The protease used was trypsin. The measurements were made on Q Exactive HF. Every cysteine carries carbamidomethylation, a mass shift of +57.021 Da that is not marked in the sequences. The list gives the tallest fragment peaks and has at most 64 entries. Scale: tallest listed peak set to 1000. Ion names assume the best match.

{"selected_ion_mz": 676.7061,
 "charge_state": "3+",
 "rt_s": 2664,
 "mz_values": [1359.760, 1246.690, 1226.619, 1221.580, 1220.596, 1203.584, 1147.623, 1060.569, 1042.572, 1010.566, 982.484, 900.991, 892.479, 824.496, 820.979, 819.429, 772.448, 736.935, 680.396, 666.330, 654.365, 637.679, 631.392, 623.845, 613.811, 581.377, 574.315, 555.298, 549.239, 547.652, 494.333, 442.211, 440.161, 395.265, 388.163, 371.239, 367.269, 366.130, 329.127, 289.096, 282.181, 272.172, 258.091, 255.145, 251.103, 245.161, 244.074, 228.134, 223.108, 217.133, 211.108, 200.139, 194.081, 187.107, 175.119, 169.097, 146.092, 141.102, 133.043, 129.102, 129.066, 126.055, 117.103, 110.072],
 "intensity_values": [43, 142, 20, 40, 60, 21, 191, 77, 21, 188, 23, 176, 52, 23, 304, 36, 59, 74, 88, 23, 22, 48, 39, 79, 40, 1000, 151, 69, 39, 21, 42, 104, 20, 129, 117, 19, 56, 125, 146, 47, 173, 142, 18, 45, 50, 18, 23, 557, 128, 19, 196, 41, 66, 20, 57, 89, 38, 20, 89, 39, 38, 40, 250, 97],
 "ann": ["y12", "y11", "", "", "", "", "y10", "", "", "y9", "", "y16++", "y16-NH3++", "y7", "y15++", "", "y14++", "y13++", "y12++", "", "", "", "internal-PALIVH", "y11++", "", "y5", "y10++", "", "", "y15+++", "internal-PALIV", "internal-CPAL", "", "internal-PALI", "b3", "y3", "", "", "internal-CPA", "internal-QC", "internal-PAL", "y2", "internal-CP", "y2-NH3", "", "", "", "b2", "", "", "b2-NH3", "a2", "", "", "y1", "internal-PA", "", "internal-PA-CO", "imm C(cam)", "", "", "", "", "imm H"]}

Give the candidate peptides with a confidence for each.
VQCPALIVHGEKDPLVPR (almost certain, 99%)